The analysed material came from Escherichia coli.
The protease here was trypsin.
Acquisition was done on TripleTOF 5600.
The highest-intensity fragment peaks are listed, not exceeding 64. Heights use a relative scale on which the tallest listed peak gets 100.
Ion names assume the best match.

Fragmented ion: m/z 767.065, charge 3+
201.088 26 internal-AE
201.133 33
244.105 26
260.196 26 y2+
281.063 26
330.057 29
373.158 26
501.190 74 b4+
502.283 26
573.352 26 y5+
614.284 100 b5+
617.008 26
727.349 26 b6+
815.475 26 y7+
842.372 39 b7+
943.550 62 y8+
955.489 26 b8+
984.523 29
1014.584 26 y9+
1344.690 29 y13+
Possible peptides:
- (cam)-ADEQILDIGDASAQELAEILK - possible